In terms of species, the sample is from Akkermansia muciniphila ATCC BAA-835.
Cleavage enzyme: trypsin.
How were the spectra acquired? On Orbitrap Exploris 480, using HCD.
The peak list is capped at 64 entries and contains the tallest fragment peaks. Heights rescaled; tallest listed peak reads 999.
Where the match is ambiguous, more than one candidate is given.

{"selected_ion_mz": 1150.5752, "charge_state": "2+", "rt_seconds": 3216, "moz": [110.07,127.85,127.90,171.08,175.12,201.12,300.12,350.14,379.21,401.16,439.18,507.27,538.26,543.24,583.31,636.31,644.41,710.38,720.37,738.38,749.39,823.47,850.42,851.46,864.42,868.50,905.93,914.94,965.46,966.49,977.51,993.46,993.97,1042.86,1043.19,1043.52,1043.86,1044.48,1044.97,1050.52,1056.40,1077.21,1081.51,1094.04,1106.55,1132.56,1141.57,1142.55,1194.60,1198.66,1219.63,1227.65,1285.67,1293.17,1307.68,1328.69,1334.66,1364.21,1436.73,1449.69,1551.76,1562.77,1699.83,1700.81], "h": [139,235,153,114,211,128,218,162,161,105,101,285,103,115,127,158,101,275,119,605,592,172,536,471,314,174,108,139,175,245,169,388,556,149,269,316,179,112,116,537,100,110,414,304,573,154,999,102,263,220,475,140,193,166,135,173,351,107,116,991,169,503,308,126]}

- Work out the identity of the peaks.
  1141.57 -> precursor-18(2+); 1449.69 -> y12; 738.38 -> b7; 749.39 -> y6; 1106.55 -> y9; 993.97 -> y17(2+); 1050.52 -> y18(2+); 850.42 -> y14(2+); 1562.77 -> y13; 1219.63 -> y10; 851.46 -> b8; 1081.51 -> b10; 993.46 -> y8; 1334.66 -> y11; 864.42 -> y7; 1699.83 -> y14; 1094.04 -> y19(2+); 507.27 -> y4; 710.38 -> a7; 1194.60 -> b11; 966.49 -> b9; 175.12 -> y1; 965.46 -> y16(2+); 823.47 -> a8; 1551.76 -> b14; 379.21 -> y3; 636.31 -> y5; 110.07 -> imm(H); 914.94 -> y15(2+); 1307.68 -> b12; 201.12 -> b2; 583.31 -> b6-18; 720.37 -> b7-18; 1436.73 -> b13; 905.93 -> y15-18(2+)

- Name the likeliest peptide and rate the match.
  LSIGTEHIDDILEDLEQGFR (99%)

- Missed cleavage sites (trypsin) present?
  It has none.

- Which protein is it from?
  O-acetylhomoserine/O-acetylserine sulfhydrylase (Amuc_2013, B2UP52), residues 406 to 425.

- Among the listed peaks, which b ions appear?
  b2, b7, b8, b9, b10, b11, b12, b13 and b14.